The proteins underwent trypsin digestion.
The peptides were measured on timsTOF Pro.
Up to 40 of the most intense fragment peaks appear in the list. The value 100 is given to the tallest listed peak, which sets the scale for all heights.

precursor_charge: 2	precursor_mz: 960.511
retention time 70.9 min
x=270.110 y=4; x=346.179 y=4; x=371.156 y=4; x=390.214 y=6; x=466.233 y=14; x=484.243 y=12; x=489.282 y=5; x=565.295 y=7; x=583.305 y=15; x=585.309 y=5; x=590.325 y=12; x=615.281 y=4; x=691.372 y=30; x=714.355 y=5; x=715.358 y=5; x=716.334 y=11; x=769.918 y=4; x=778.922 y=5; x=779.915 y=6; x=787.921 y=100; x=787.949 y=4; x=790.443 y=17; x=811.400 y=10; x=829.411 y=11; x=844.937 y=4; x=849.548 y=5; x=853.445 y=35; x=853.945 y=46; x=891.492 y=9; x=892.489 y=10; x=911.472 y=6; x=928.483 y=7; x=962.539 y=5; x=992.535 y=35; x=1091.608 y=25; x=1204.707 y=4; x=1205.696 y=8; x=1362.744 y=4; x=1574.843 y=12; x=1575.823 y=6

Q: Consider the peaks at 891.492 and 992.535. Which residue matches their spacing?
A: They sit 101.043 apart, and that matches threonine (T) (residue mass 101.048).

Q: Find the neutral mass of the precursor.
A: Evaluating 2 × (m/z − 1.00728) gives 1919.007 Da.

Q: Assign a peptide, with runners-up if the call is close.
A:
1) TIMPDGTIVTTVTTVQSR | secure, 99%

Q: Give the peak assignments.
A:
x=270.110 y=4 int PDG; x=346.179 y=4 b3+; x=371.156 y=4 int PDGT; x=390.214 y=6 y3+; x=466.233 y=14 ?; x=484.243 y=12 int PDGTI; x=489.282 y=5 y4+; x=565.295 y=7 ?; x=583.305 y=15 ?; x=585.309 y=5 ?; x=590.325 y=12 y5+; x=615.281 y=4 b6+; x=691.372 y=30 y6+; x=714.355 y=5 ?; x=715.358 y=5 ?; x=716.334 y=11 b7+; x=769.918 y=4 ?; x=778.922 y=5 y15-H2O++; x=779.915 y=6 ?; x=787.921 y=100 y15++; x=787.949 y=4 ?; x=790.443 y=17 y7+; x=811.400 y=10 b8-H2O+; x=829.411 y=11 b8+; x=844.937 y=4 y16-NH3++; x=849.548 y=5 ?; x=853.445 y=35 y16++; x=853.945 y=46 y16++ isotope; x=891.492 y=9 y8+; x=892.489 y=10 y8+ isotope; x=911.472 y=6 ?; x=928.483 y=7 b9+; x=962.539 y=5 ?; x=992.535 y=35 y9+; x=1091.608 y=25 y10+; x=1204.707 y=4 y11+; x=1205.696 y=8 ?; x=1362.744 y=4 y13+; x=1574.843 y=12 y15+; x=1575.823 y=6 ?

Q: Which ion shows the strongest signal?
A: It is y15++ at m/z 787.921: the last 15 residues (PDGTIVTTVTTVQSR), charge 2+.

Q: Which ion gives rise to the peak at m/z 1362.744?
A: Ion: y13+. m/z: 1362.744. Corresponds to the last 13 residues (GTIVTTVTTVQSR), charge 1+.

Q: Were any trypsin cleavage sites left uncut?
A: Missed sites: 0.